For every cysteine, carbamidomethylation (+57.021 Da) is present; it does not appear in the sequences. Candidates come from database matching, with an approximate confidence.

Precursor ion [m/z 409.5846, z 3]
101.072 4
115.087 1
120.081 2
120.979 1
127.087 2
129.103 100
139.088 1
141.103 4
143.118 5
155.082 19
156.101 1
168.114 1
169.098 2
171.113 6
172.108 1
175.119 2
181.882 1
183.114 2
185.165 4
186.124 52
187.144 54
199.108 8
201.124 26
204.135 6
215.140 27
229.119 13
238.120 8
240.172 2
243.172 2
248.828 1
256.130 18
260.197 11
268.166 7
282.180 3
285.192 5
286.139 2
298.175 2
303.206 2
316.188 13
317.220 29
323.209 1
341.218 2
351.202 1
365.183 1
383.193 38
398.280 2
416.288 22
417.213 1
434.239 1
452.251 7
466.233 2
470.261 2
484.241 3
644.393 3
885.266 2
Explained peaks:
a2: 187.144
b2: 215.140
internal TPG-H2O: 238.120
y2-NH3: 243.172
internal TPG: 256.130
y2: 260.197
internal PGI: 268.166
internal VGK: 285.192
internal GID: 286.139
b3-H2O: 298.175
b3: 316.188
y3: 317.220
internal PGID: 383.193
y4-H2O: 398.280
y4: 416.288
b5-H2O: 452.251
b5: 470.261
First choice: TLTPGIDLVGKL
Posterior probability: 99%
Elemental formula: C56H99N13O17
Monoisotopic mass: 1225.7282 Da
Bonds covered: 6 of 11

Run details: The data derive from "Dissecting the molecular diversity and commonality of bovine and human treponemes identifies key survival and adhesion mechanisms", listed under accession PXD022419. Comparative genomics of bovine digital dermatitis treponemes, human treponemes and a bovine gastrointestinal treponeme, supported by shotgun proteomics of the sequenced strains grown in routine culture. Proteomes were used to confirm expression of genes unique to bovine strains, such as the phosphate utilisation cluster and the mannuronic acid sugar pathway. Recorded for this sample: material: cell pellet. Cleaved with trypsin. MS/MS acquired on Q Exactive.